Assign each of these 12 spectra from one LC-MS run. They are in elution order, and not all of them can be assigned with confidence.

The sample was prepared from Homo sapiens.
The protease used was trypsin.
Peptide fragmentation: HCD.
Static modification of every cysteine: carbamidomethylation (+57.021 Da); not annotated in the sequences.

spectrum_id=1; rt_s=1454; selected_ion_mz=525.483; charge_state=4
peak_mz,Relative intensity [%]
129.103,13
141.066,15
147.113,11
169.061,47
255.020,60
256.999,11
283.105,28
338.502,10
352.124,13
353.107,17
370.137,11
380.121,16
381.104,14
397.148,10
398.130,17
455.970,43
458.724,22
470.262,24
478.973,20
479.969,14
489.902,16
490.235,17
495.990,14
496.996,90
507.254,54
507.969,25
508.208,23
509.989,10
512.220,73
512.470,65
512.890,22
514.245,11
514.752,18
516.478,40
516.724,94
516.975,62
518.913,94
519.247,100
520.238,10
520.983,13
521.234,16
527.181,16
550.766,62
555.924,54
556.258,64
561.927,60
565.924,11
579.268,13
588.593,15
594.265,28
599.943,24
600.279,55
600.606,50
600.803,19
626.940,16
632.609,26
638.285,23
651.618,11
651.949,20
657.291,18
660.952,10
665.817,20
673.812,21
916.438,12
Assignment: EGNN[Deamidated]ESHMVSPPEKDDGQK (75%) or EGN[Deamidated]NESHMVSPPEKDDGQK (20%)
The fragments leave the site open.
Measured neutral mass: 2097.903 Da
Fragment ions for the first candidate: [(129.103, "y(1)-H2O"), (147.113, "y(1)"), (169.061, "b(2)-H2O"), (283.105, "b(3)-H2O"), (338.502, "y(9)+++"), (398.130, "b(4)-H2O"), (458.724, "y(8)++"), (489.902, "y(13)+++"), (490.235, "y(13)+++ isotope"), (507.254, "y(9)++"), (518.913, "y(14)+++"), (519.247, "y(14)+++ isotope"), (520.983, "parent-H2O++++"), (521.234, "parent-H2O++++ isotope"), (550.766, "y(10)++"), (561.927, "y(15)+++"), (638.285, "y(17)+++"), (657.291, "y(18)+++"), (665.817, "y(12)++"), (916.438, "y(8)")]

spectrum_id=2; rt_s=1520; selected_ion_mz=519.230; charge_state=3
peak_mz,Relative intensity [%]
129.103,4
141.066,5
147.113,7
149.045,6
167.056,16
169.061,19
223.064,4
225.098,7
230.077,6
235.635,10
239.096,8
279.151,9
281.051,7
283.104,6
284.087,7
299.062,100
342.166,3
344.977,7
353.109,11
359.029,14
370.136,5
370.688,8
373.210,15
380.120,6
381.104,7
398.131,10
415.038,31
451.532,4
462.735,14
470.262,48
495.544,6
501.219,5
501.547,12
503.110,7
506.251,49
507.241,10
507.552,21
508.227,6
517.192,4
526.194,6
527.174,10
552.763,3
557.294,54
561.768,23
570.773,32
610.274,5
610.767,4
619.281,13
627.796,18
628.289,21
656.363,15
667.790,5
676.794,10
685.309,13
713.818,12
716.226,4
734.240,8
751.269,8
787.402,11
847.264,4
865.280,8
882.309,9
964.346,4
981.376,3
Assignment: EGNN[Deamidated]ESHMVSPPEK (65%) or EGN[Deamidated]NESHMVSPPEK (35%)
The fragments leave the site open.
Measured neutral mass: 1554.668 Da
Fragment ions for the first candidate: [(129.103, "y(1)-H2O"), (147.113, "y(1)"), (169.061, "b(2)-H2O"), (225.098, "internal-SH"), (230.077, "internal-NN[Deamidated]"), (235.635, "y(4)++"), (279.151, "y(5)++"), (283.104, "b(3)-H2O"), (284.087, "b(3)-NH3"), (373.210, "y(3)"), (398.131, "b(4)-H2O"), (462.735, "y(8)++"), (470.262, "y(4)"), (506.251, "y(9)++"), (527.174, "b(5)-H2O"), (557.294, "y(5)"), (561.768, "y(10)-H2O++"), (570.773, "y(10)++"), (619.281, "y(11)-H2O++"), (628.289, "y(11)++"), (656.363, "y(6)"), (676.794, "y(12)-NH3++"), (685.309, "y(12)++"), (713.818, "y(13)++"), (751.269, "b(7)-H2O"), (787.402, "y(7)"), (882.309, "b(8)-H2O"), (981.376, "b(9)-H2O")]

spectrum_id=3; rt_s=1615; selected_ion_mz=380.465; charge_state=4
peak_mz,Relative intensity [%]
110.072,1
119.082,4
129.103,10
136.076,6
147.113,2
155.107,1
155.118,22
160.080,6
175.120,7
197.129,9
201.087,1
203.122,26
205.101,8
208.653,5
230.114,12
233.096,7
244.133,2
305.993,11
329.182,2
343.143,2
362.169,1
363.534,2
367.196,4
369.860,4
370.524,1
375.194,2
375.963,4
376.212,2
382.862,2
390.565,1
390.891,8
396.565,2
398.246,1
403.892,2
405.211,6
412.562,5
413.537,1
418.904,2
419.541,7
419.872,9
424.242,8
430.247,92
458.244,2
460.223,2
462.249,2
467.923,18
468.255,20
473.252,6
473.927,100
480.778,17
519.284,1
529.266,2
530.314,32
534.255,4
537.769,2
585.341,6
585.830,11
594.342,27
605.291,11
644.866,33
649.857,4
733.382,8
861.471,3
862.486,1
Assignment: VMTQVVKKAETER (99%)
Intensity explained: 68% | Measured neutral mass: 1517.831 Da
Fragment ions: [(175.120, "y(1)"), (201.087, "internal-AE"), (203.122, "a(2)"), (205.101, "internal-MT-CO"), (230.114, "internal-TQ"), (233.096, "internal-MT"), (329.182, "internal-TQV"), (367.196, "y(6)++"), (375.963, "parent-H2O++++"), (376.212, "parent-NH3++++"), (396.565, "y(10)+++"), (405.211, "y(3)"), (430.247, "y(11)+++"), (460.223, "b(4)"), (473.927, "y(12)+++"), (480.778, "y(8)++"), (530.314, "y(9)++"), (534.255, "y(4)"), (585.341, "y(10)-H2O++"), (585.830, "y(10)-NH3++"), (594.342, "y(10)++"), (605.291, "y(5)"), (644.866, "y(11)++"), (733.382, "y(6)")]

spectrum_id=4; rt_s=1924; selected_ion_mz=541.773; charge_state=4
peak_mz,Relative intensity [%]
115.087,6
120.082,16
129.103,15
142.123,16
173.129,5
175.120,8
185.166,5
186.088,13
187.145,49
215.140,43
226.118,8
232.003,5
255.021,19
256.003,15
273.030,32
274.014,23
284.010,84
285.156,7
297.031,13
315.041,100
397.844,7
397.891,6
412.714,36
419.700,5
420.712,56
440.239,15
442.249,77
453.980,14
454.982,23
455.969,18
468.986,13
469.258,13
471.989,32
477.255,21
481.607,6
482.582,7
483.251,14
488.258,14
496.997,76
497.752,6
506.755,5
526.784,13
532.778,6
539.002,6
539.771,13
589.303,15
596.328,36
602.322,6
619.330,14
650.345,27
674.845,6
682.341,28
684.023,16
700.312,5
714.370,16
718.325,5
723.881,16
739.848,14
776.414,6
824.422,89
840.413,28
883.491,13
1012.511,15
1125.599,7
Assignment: LTGSTEEPQGQVLPMGVQHR (90%)
Intensity explained: 24% | Measured neutral mass: 2163.063 Da
Fragment ions: [(175.120, "y(1)"), (187.145, "a(2)"), (215.140, "b(2)"), (285.156, "internal-GQV"), (412.714, "y(7)++"), (440.239, "y(3)"), (469.258, "y(8)++"), (596.328, "y(5)"), (700.312, "b(7)-H2O"), (718.325, "b(7)"), (723.881, "y(13)++"), (824.422, "y(7)")]

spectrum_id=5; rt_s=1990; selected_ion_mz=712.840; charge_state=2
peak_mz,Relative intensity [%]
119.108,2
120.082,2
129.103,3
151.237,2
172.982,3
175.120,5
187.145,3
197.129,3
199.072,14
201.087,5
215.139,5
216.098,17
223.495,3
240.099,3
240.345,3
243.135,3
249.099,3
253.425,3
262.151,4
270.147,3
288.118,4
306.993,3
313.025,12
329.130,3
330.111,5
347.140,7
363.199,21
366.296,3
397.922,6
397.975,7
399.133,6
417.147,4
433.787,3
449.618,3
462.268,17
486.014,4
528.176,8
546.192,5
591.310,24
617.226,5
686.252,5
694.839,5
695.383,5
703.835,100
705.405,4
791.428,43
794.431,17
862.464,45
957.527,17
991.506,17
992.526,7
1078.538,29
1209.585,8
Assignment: QSMSEASLEVTSR (99%)
Intensity explained: 72% | Measured neutral mass: 1423.665 Da
Fragment ions: [(175.120, "y(1)"), (199.072, "b(2)-NH3"), (201.087, "internal-EA"), (215.139, "internal-LE-CO"), (216.098, "b(2)"), (243.135, "internal-LE"), (262.151, "y(2)"), (288.118, "internal-SEA"), (329.130, "b(3)-H2O"), (330.111, "b(3)-NH3"), (347.140, "b(3)"), (363.199, "y(3)"), (417.147, "b(4)-NH3"), (462.268, "y(4)"), (546.192, "b(5)-NH3"), (591.310, "y(5)"), (617.226, "b(6)-NH3"), (703.835, "parent-H2O++"), (791.428, "y(7)"), (862.464, "y(8)"), (991.506, "y(9)"), (1078.538, "y(10)"), (1209.585, "y(11)")]

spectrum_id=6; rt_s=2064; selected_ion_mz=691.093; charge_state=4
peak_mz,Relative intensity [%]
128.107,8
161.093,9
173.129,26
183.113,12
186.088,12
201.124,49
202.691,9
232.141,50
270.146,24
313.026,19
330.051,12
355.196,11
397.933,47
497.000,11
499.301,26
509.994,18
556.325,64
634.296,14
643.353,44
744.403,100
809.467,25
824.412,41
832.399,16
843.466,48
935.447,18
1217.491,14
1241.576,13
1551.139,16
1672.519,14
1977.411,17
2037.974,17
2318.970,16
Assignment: VTSPEPSHGVLGPSEQMGQVTSGPAVGR (90%)
Intensity explained: 57% | Measured neutral mass: 2760.343 Da
Fragment ions: [(173.129, "a(2)"), (183.113, "b(2)-H2O"), (186.088, "internal-GQ"), (201.124, "b(2)"), (232.141, "y(2)"), (270.146, "b(3)-H2O"), (355.196, "internal-LGPS"), (499.301, "y(5)"), (556.325, "y(6)"), (643.353, "y(7)"), (744.403, "y(8)"), (843.466, "y(9)")]

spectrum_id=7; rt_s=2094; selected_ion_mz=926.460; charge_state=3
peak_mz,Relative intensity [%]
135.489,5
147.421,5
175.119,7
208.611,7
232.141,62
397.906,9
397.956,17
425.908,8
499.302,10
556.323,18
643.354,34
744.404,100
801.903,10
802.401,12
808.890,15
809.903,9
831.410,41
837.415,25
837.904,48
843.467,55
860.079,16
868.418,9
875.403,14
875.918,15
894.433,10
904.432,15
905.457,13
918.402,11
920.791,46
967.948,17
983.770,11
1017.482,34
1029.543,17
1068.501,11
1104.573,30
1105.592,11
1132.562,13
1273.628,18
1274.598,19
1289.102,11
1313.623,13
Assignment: VTSPEPSHGVLGPSEQM[Oxidation]GQVTSGPAVGR (90%)
Intensity explained: 62% | Measured neutral mass: 2776.358 Da
Fragment ions: [(175.119, "y(1)"), (232.141, "y(2)"), (499.302, "y(5)"), (556.323, "y(6)"), (643.354, "y(7)"), (744.404, "y(8)"), (801.903, "b(16)++"), (802.401, "b(16)++ isotope"), (808.890, "y(16)++"), (837.415, "y(17)++"), (843.467, "y(9)"), (875.403, "b(17)++"), (920.791, "parent-NH3+++"), (967.948, "b(19)++"), (1017.482, "b(20)++"), (1104.573, "b(11)"), (1132.562, "y(23)++"), (1273.628, "b(26)++"), (1289.102, "y(26)++")]

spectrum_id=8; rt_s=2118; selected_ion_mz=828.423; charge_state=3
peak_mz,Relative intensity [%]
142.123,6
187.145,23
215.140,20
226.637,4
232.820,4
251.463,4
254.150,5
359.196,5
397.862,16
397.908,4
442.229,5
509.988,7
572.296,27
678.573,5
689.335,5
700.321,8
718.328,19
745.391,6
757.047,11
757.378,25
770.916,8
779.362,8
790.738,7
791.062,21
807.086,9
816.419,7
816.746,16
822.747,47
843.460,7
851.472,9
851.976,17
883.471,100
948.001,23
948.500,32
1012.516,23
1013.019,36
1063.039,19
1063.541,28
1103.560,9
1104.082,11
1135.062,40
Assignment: LTGSTEEPQGQVLPM[Oxidation]GVQHRFR (90%)
Intensity explained: 79% | Measured neutral mass: 2482.247 Da
Fragment ions: [(187.145, "a(2)"), (215.140, "b(2)"), (254.150, "b(3)-H2O"), (359.196, "b(4)"), (442.229, "b(5)-H2O"), (572.296, "y(9)++"), (700.321, "b(7)-H2O"), (718.328, "b(7)"), (757.047, "y(20)+++"), (757.378, "y(20)+++ isotope"), (770.916, "y(13)++"), (807.086, "parent-CH4SO+++"), (822.747, "parent-NH3+++"), (851.472, "y(15)-CH4SO++"), (851.976, "y(15)-CH4SO++ isotope"), (883.471, "y(15)++"), (948.001, "y(16)++"), (948.500, "y(16)++ isotope"), (1012.516, "y(17)++"), (1013.019, "y(17)++ isotope"), (1063.039, "y(18)++"), (1063.541, "y(18)++ isotope"), (1135.062, "y(20)++")]

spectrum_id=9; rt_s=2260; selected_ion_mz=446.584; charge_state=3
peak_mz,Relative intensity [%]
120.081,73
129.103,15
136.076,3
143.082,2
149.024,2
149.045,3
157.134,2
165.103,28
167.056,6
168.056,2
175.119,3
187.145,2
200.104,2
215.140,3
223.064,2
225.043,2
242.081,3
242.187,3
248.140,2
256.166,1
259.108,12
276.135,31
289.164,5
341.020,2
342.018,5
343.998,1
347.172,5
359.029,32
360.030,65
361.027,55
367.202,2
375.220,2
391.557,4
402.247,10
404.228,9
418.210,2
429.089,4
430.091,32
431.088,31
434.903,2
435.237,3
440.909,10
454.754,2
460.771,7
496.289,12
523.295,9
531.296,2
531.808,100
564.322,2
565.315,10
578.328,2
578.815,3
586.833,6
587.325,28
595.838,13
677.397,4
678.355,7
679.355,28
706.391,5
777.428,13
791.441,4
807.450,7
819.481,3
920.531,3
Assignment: FQAALKNYLNR (99%)
Intensity explained: 52% | Measured neutral mass: 1336.730 Da
Fragment ions: [(120.081, "Imm-F"), (136.076, "Imm-Y"), (143.082, "internal-AA"), (175.119, "y(1)"), (200.104, "internal-QA"), (242.187, "internal-LK"), (248.140, "a(2)"), (256.166, "internal-AAL"), (259.108, "b(2)-NH3"), (276.135, "b(2)"), (289.164, "y(2)"), (347.172, "b(3)"), (402.247, "y(3)"), (404.228, "y(6)++"), (418.210, "b(4)"), (440.909, "parent-NH3+++"), (460.771, "y(7)++"), (496.289, "y(8)++"), (523.295, "y(9)-NH3++"), (531.296, "b(5)"), (531.808, "y(9)++"), (565.315, "y(4)"), (587.325, "y(10)-NH3++"), (595.838, "y(10)++"), (679.355, "y(5)"), (807.450, "y(6)"), (920.531, "y(7)")]

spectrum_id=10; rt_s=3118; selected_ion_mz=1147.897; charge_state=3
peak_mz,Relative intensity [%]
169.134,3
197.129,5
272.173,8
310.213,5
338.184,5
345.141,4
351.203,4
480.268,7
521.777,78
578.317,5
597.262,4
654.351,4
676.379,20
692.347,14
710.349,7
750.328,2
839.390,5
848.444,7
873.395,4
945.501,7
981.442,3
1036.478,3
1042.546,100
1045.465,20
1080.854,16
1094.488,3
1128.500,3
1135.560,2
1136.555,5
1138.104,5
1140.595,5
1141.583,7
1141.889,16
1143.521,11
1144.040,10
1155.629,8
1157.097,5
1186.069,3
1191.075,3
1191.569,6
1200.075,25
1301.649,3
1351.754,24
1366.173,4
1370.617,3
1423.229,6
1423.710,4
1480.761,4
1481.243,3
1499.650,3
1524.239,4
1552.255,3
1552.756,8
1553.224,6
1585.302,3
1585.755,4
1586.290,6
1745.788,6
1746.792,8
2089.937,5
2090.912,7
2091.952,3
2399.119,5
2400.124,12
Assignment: LSHGSDIESSDLEEFVSQEPVIPPGVPDAHPR picked at isotope +1 (90%)
Intensity explained: 84% | Measured neutral mass: 3440.669 Da (M+1 peak)
Fragment ions: [(169.134, "internal-PV-CO"), (197.129, "internal-PV"), (272.173, "y(2)"), (310.213, "internal-PVI"), (338.184, "b(3)"), (345.141, "internal-SQE"), (351.203, "internal-PPGV"), (480.268, "y(4)"), (521.777, "y(10)++"), (578.317, "y(11)++"), (597.262, "b(6)"), (676.379, "y(13)++"), (692.347, "y(6)"), (710.349, "b(7)"), (750.328, "b(14)++"), (839.390, "b(8)"), (848.444, "y(8)"), (873.395, "b(16)++"), (945.501, "y(9)"), (1036.478, "b(19)-H2O++"), (1042.546, "y(10)"), (1045.465, "b(19)++"), (1080.854, "y(30)+++"), (1128.500, "b(11)"), (1141.889, "parent-NH3+++"), (1143.521, "b(21)++"), (1155.629, "y(11)"), (1157.097, "y(21)++"), (1191.075, "b(22)-H2O++"), (1191.569, "b(22)-NH3++"), (1200.075, "b(22)++"), (1301.649, "y(24)++"), (1351.754, "y(13)"), (1366.173, "y(25)++"), (1370.617, "b(13)"), (1423.710, "b(27)++"), (1499.650, "b(14)"), (1552.255, "y(29)++"), (1552.756, "y(29)++ isotope"), (1745.788, "b(16)"), (1746.792, "b(16) isotope"), (2089.937, "b(19)"), (2399.119, "b(22)"), (2400.124, "b(22) isotope")]

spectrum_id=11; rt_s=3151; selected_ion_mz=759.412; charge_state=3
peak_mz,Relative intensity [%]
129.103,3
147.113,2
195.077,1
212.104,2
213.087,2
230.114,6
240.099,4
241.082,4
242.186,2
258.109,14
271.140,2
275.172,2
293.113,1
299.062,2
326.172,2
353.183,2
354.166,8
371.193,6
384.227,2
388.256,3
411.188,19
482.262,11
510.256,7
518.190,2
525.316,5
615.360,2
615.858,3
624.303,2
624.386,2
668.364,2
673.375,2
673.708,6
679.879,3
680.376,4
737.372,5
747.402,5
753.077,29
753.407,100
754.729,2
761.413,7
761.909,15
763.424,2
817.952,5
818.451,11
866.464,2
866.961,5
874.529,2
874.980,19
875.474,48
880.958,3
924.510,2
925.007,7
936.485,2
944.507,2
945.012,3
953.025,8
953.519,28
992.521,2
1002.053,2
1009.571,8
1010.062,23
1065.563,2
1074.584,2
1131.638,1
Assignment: QELGVNLYEVQ[Deamidated]QHLVHLQK (55%) or QELGVNLYEVQQ[Deamidated]HLVHLQK (45%)
The fragments leave the site open.
Measured neutral mass: 2275.214 Da
Fragment ions for the first candidate: [(129.103, "y(1)-H2O"), (147.113, "y(1)"), (230.114, "a(2)"), (240.099, "b(2)-H2O"), (241.082, "b(2)-NH3"), (258.109, "b(2)"), (271.140, "internal-GVN"), (275.172, "y(2)"), (293.113, "internal-YE"), (353.183, "b(3)-H2O"), (354.166, "b(3)-NH3"), (371.193, "b(3)"), (384.227, "internal-LGVN"), (388.256, "y(3)"), (411.188, "b(4)-NH3"), (510.256, "b(5)-NH3"), (525.316, "y(4)"), (615.858, "y(10)++"), (624.303, "b(6)-NH3"), (624.386, "y(5)"), (673.708, "y(17)+++"), (680.376, "y(11)++"), (753.407, "parent-H2O+++"), (761.909, "y(12)++"), (818.451, "y(13)++"), (866.464, "y(14)-H2O++"), (866.961, "y(14)-NH3++"), (874.529, "y(7)"), (875.474, "y(14)++"), (925.007, "y(15)++"), (936.485, "b(16)-NH3++"), (944.507, "y(16)-H2O++"), (945.012, "y(16)-NH3++"), (953.519, "y(16)++"), (992.521, "b(17)-H2O++"), (1010.062, "y(17)++"), (1065.563, "b(18)++"), (1074.584, "y(18)++"), (1131.638, "y(9)")]

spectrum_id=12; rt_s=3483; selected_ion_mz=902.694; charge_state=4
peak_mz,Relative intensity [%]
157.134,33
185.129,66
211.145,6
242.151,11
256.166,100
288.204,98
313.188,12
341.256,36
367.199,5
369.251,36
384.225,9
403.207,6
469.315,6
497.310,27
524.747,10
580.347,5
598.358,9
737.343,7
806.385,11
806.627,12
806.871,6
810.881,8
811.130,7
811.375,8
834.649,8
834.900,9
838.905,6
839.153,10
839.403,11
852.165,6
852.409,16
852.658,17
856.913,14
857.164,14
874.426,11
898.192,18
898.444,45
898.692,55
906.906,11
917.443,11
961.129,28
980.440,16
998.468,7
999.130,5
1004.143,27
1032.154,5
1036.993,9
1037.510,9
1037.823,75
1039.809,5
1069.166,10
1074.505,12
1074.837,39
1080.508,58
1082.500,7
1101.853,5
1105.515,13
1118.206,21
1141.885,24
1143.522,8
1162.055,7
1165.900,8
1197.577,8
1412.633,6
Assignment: LAALQTEMENLALHLFYMQNIDQDMRDDIR (99%)
Intensity explained: 78% | Measured neutral mass: 3606.747 Da
Fragment ions: [(157.134, "a(2)"), (185.129, "b(2)"), (242.151, "internal-LQ"), (256.166, "b(3)"), (288.204, "y(2)"), (313.188, "internal-ALQ"), (341.256, "a(4)"), (369.251, "b(4)"), (384.225, "internal-AALQ"), (403.207, "y(6)++"), (469.315, "a(5)"), (497.310, "b(5)"), (524.747, "y(8)++"), (580.347, "b(6)-H2O"), (598.358, "b(6)"), (737.343, "y(17)+++"), (838.905, "y(27)++++"), (839.153, "y(27)++++ isotope"), (839.403, "y(27)++++ 2nd isotope"), (874.426, "y(21)+++"), (898.192, "parent-H2O++++"), (898.444, "parent-NH3++++"), (898.692, "parent-NH3++++ isotope"), (906.906, "y(14)++"), (917.443, "y(22)+++"), (961.129, "y(23)+++"), (980.440, "y(15)++"), (1004.143, "y(24)+++"), (1036.993, "y(16)++"), (1037.823, "y(25)+++"), (1069.166, "b(27)+++"), (1080.508, "y(26)+++"), (1105.515, "y(17)++"), (1118.206, "y(27)+++"), (1141.885, "y(28)+++"), (1162.055, "y(18)++"), (1197.577, "y(19)++")]